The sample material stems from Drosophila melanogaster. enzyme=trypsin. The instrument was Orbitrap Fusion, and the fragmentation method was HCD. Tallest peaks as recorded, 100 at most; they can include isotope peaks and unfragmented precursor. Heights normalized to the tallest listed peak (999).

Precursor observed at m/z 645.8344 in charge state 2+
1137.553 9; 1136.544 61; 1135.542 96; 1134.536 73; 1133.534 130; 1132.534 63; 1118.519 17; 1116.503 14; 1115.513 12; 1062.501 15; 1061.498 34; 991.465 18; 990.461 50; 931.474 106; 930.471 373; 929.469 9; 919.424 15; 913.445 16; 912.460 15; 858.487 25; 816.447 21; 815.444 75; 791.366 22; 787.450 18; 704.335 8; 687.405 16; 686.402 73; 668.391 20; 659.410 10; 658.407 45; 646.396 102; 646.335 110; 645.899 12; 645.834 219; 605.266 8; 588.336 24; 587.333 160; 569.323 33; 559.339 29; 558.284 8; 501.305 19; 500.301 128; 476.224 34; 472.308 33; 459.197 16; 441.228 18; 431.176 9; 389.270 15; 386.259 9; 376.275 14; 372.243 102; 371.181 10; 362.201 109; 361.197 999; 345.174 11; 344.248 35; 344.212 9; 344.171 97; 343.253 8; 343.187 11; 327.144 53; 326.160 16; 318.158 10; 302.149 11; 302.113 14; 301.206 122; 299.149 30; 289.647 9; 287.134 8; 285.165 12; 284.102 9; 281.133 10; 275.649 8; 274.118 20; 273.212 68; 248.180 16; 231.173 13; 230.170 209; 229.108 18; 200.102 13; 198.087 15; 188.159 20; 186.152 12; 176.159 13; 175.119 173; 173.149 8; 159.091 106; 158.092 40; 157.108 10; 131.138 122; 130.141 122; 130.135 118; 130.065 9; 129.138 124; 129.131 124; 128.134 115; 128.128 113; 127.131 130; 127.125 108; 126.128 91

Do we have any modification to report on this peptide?
Yes. Present: a TMT 6/10/11-plex tag on the N-terminus.

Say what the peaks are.
175.119 -> y1 +R | 361.197 -> y2 +W | 476.224 -> y3 +D | 605.266 -> y4 +E | 704.335 -> y5 +V | 791.366 -> y6 +S | 919.424 -> y7 +Q | 990.461 -> y8 +A | 301.206 -> b1 +(+229.16)-A | 372.243 -> b2 +A | 500.301 -> b3 +Q | 587.333 -> b4 +S | 686.402 -> b5 +V | 815.444 -> b6 +E | 930.471 -> b7 +D | 157.108 -> y1-H2O | 158.092 -> y1-NH3 | 343.187 -> y2-H2O | 344.171 -> y2-NH3 | 459.197 -> y3-NH3 | 569.323 -> b4-H2O | 668.391 -> b5-H2O | 912.460 -> b7-H2O | 913.445 -> b7-NH3 | 273.212 -> a1 | 344.248 -> a2 | 472.308 -> a3 | 559.339 -> a4 | 658.407 -> a5 | 787.450 -> a6 | 645.834 -> p++ | 200.102 -> int. AQ | 274.118 -> int. DW-CO | 287.134 -> int. AQS | 302.113 -> int. DW | 431.176 -> int. SVED | 159.091 -> immonium W | 230.170 -> whole tag | 126.128 -> reporter | 127.125 -> reporter | 127.131 -> reporter | 128.128 -> reporter | 128.134 -> reporter | 129.131 -> reporter | 129.138 -> reporter | 130.135 -> reporter | 130.141 -> reporter | 131.138 -> reporter | 231.173 -> whole tag 13C | 345.174 -> y2-NH3 13C | 362.201 -> y2 13C | 501.305 -> b3 13C | 588.336 -> b4 13C | 646.335 -> p++ 13C | 659.410 -> a5 13C | 687.405 -> b5 13C | 816.447 -> b6 13C | 931.474 -> b7 13C | 991.465 -> y8 13C

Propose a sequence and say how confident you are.
(+229.16)-AAQSVEDWR
Estimated confidence: near certain, 99%

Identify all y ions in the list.
y1, y2, y3, y4, y5, y6, y7 and y8.

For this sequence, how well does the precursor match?
The error is -1.9 ppm, given a calculated m/z of 645.8356.

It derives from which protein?
Eps15 homology domain containing protein-binding protein 1, isoform F (Ehbp1, A4UZL3), residues 1071 to 1079 (other genes whose proteins hold it: 1).